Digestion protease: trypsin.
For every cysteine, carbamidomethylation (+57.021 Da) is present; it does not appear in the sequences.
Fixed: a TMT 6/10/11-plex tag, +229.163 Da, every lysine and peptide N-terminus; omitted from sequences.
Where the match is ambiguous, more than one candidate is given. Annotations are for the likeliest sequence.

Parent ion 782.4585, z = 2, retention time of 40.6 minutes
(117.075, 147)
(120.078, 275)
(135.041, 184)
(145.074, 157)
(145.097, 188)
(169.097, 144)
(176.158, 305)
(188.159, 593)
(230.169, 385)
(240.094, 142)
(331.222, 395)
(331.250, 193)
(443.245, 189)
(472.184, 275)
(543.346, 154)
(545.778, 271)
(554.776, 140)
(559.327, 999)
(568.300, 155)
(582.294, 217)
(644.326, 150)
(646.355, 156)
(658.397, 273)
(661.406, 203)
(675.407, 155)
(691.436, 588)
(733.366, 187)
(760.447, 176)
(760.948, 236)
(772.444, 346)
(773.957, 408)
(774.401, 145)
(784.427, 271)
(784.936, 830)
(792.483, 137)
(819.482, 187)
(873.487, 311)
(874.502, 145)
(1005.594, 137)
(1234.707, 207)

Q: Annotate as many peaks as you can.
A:
691.44  y4+
792.48  y5+
1005.59  y7+
331.22  b1+
559.33  b3+
658.40  b4+
772.44  b5+
873.49  b6+
773.96  parent-NH3++
120.08  imm F
230.17  whole tag

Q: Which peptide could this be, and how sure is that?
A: TLDVNTPFAK
Conf.: firm